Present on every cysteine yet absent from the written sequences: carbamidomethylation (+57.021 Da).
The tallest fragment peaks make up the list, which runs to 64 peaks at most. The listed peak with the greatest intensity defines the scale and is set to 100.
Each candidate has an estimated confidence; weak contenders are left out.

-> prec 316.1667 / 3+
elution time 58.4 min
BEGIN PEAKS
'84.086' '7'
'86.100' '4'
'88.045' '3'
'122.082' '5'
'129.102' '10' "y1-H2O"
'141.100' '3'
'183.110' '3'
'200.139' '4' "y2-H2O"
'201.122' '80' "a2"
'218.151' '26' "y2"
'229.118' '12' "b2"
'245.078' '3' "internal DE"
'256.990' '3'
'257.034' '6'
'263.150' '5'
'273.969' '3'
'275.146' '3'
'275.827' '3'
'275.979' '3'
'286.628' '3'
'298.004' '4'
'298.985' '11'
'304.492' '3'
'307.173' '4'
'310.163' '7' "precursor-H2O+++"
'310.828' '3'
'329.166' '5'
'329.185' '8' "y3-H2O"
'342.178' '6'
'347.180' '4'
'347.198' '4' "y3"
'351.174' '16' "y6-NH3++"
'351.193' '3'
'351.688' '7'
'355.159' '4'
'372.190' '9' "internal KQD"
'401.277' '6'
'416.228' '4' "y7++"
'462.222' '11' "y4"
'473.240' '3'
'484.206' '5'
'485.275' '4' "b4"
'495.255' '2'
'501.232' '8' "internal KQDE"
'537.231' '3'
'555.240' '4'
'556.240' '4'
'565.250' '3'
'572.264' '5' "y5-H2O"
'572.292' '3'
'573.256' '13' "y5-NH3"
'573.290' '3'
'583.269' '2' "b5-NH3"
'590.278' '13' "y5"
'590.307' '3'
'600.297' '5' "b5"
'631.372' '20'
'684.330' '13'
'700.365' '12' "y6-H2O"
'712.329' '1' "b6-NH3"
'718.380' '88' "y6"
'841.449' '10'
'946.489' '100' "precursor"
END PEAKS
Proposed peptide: DIKQDEAK
Probability correct: 0.99
Chemical formula: C39H67N11O16
Monoisotopic mass: 945.4767 Da
Explained intensity: 70%
Order not shown by the fragments: A7-K8

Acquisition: Sample conditions: organism: Helicobacter pylori. Proteins were cut into peptides with trypsin.